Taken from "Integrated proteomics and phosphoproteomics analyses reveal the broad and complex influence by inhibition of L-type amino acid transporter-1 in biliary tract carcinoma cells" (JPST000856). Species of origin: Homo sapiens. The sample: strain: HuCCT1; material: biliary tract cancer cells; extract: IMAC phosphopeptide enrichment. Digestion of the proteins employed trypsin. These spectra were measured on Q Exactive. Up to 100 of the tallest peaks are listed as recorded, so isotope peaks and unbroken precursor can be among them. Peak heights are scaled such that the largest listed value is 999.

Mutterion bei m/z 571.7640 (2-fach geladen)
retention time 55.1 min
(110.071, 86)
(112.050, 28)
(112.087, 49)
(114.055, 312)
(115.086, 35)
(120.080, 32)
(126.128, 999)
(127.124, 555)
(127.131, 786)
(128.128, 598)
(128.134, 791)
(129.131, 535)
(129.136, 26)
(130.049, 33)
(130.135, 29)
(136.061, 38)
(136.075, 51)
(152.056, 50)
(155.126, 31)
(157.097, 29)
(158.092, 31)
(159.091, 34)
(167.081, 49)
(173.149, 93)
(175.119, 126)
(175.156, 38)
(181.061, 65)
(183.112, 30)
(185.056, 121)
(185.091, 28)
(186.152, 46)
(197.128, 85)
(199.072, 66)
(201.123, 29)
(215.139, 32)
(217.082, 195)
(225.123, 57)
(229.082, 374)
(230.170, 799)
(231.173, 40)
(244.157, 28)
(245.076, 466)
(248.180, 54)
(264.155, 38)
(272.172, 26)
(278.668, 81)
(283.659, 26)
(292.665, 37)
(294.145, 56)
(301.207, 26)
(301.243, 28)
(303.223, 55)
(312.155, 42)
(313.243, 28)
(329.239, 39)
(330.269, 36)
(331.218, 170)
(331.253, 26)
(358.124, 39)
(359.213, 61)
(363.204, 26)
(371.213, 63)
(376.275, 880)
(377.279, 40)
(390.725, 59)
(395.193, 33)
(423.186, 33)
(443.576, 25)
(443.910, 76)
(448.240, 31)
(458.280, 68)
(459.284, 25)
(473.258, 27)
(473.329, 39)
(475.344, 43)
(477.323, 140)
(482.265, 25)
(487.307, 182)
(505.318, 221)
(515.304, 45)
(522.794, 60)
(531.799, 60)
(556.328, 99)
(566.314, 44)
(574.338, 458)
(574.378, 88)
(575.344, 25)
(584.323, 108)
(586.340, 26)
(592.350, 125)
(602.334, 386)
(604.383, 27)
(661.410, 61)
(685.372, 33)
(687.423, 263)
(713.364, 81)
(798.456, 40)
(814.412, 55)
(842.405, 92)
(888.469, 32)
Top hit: (ac)-ADELS(ph)EK(tmt)
Assignment confidence: high
Mods: acetylation on the N-terminus, phosphorylation on S5 and a TMT 6/10/11-plex tag on K7
Chemical formula: C42[13C]4H77N9[15N]O21P
Intensity explained: 61%
Bond coverage: 5 of 6
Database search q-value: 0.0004
Protein: Caveolin-1 (CAV1, Q03135)
Position in protein: 33-39
Protein's organism: Homo sapiens
Order not fixed by the main ion series: L4-S5
Annotation: 376.275 y1 | 505.318 y2 | 114.055 b1 | 229.082 b2 | 358.124 b3 | 487.307 y2-H2O | 574.338 y3-H3PO4 | 687.423 y4-H3PO4 | 230.170 whole tag | 126.128 reporter | 127.124 reporter | 127.131 reporter | 128.128 reporter | 128.134 reporter | 129.131 reporter | 129.136 reporter | 130.135 reporter | 231.173 whole tag M+1 | 377.279 y1 M+1 | 575.344 y3-H3PO4 M+1